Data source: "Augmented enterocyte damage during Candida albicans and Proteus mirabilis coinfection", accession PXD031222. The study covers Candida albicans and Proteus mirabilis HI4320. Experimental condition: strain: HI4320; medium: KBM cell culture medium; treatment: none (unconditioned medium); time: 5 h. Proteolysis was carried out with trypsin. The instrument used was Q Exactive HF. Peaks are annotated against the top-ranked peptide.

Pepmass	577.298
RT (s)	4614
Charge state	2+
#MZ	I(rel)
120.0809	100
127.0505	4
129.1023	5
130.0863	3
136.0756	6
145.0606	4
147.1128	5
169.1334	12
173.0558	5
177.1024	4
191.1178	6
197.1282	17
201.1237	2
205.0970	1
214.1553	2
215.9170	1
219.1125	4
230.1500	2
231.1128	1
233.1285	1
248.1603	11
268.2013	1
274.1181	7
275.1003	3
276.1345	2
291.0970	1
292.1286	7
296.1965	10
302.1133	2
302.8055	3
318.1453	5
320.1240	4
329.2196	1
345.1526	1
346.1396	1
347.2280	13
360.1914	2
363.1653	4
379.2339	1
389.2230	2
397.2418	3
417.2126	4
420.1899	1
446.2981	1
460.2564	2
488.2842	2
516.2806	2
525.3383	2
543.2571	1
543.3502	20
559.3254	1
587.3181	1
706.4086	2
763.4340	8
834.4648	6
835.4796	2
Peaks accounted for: y1 (147.1128), y2 (248.1603), y3 (347.2280), y4 (446.2981), y5 (543.3502), y6 (706.4086), y7 (763.4340), y8 (834.4648), b2 (173.0558), b3 (320.1240), y1-H2O (129.1023), y1-NH3 (130.0863), y2-H2O (230.1500), y3-H2O (329.2196), y5-H2O (525.3383), b3-H2O (302.1133), a2 (145.0606), a3 (292.1286), int. PV-CO (169.1334), int. GF-CO (177.1024), int. FA-CO (191.1178), int. PV (197.1282), int. VT (201.1237), int. GF (205.0970), int. FA (219.1125), int. GFA (276.1345), int. PVV (296.1965), int. GYP (318.1453), int. YPV (360.1914), int. PVVT (397.2418), int. GYPV (417.2126), immonium F (120.0809), immonium Y (136.0756)
First choice: N[Deamidated]GFAGYPVVTK (prob. 0.98)
Modifications: deamidation on N1; Chemical formula: C54H80N12O16; Cleavages seen: 9 of 10; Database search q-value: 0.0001; Protein match: Inosine-5'-monophosphate dehydrogenase (guaB, B4EY60); Residues: 116-126